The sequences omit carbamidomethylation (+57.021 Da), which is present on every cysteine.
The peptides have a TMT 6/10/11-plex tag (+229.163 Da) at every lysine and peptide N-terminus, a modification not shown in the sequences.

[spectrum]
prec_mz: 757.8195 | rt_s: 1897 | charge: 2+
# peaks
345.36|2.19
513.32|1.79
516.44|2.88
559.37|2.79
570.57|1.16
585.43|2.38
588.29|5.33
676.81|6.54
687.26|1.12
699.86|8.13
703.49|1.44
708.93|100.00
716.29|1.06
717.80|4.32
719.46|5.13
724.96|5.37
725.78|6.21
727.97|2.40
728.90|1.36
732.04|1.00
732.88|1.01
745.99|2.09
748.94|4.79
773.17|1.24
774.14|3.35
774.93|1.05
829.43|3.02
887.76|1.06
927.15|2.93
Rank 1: DGNS[Phospho]EDQVEGR [probable]
Modifications: phosphorylation on S4
Precursor mass error: -0.3 ppm
Protein: Protein phosphatase 1 regulatory subunit 1B (Ppp1r1b, Q60829)
Measured neutral mass: 1513.624 Da
Residues the ladder does not order: G2-N3, S4-D6, Q7-R11
Fragment matches: 588.29 = y5; 345.36 = b1; 516.44 = b3; 585.43 = b4-98; 829.43 = b6-98; 708.93 = precursor-98^2; 748.94 = precursor-18^2

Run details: organism=Mus musculus. The study asks how striatal RasGRP1 contributes to L-DOPA-induced dyskinesia in a 6-hydroxydopamine lesioned mouse model of Parkinson disease. Striatum from wild type and RasGRP1 knockout mice treated with L-DOPA was analysed by TMT-labelled phosphoproteomics, with both genotypes multiplexed in each plex. The sample: material: striatum; treatment: L-DOPA; extract: phosphopeptide enrichment (Fe-NTA). The digestion used trypsin. Setup: Orbitrap Fusion, CID. Fragment tolerance: 0.5 m/z.